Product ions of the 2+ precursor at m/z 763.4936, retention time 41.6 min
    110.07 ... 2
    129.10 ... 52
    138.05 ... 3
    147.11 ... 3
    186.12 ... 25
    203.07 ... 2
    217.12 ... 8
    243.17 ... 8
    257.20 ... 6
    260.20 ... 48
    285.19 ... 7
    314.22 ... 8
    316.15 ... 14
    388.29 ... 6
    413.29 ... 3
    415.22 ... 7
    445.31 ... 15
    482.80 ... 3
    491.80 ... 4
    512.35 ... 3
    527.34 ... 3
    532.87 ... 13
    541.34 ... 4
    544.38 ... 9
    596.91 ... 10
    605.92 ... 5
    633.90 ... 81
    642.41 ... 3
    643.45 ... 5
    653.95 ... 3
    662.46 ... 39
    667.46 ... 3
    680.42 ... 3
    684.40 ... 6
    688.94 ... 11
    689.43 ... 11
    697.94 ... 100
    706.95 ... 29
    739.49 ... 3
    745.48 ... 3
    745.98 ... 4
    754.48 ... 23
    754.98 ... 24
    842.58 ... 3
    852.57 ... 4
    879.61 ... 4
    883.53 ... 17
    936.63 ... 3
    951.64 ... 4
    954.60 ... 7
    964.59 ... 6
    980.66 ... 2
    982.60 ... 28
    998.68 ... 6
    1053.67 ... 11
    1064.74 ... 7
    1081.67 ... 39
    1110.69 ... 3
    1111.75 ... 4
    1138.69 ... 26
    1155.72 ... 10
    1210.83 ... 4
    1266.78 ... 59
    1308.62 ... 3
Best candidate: SDIVIRAKVVGKKL
Confidence: almost certain
Calculated monoisotopic mass: 1524.9715 Da; Mass error: +0.7 ppm; Explained intensity: 79%; Source protein: Metalloproteinase inhibitor 3 (TIMP3, P35625); Protein positions: 38-51
Fragment assignments:
    110.07 ... 2 unknown
    129.10 ... 52 unknown
    138.05 ... 3 unknown
    147.11 ... 3 unknown
    186.12 ... 25 int(GK)
    203.07 ... 2 b2
    217.12 ... 8 unknown
    243.17 ... 8 y2-NH3
    257.20 ... 6 int(KK)
    260.20 ... 48 y2
    285.19 ... 7 int(VGK)
    314.22 ... 8 int(GKK)
    316.15 ... 14 b3
    388.29 ... 6 y3
    413.29 ... 3 int(VGKK)
    415.22 ... 7 b4
    445.31 ... 15 y4
    482.80 ... 3 b9-H2O(2+)
    491.80 ... 4 b9(2+)
    512.35 ... 3 unknown
    527.34 ... 3 unknown
    532.87 ... 13 unknown
    541.34 ... 4 b10(2+)
    544.38 ... 9 y5
    596.91 ... 10 unknown
    605.92 ... 5 y11(2+)
    633.90 ... 81 b12(2+)
    642.41 ... 3 unknown
    643.45 ... 5 y6
    653.95 ... 3 y12-NH3(2+)
    662.46 ... 39 y12(2+)
    667.46 ... 3 unknown
    680.42 ... 3 unknown
    684.40 ... 6 b6
    688.94 ... 11 b13-H2O(2+)
    689.43 ... 11 b13-NH3(2+)
    697.94 ... 100 b13(2+)
    706.95 ... 29 unknown
    739.49 ... 3 unknown
    745.48 ... 3 unknown
    745.98 ... 4 unknown
    754.48 ... 23 precursor-H2O(2+)
    754.98 ... 24 precursor-NH3(2+)
    842.58 ... 3 y8
    852.57 ... 4 unknown
    879.61 ... 4 unknown
    883.53 ... 17 b8
    936.63 ... 3 unknown
    951.64 ... 4 unknown
    954.60 ... 7 a9
    964.59 ... 6 b9-H2O
    980.66 ... 2 unknown
    982.60 ... 28 b9
    998.68 ... 6 y9
    1053.67 ... 11 a10
    1064.74 ... 7 unknown
    1081.67 ... 39 b10
    1110.69 ... 3 a11
    1111.75 ... 4 y10
    1138.69 ... 26 b11
    1155.72 ... 10 unknown
    1210.83 ... 4 y11
    1266.78 ... 59 b12
    1308.62 ... 3 unknown

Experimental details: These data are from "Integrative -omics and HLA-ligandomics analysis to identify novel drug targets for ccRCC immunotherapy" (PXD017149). Material from Homo sapiens was analysed. Sample conditions: material: tumor tissue; clinical group: clear cell renal cell carcinoma; extract: HLA class II peptides (Tü39 and L243 immunoprecipitation). The samples were not digested with a protease. Spectra were acquired by HCD fragmentation; the instrument was LTQ Orbitrap.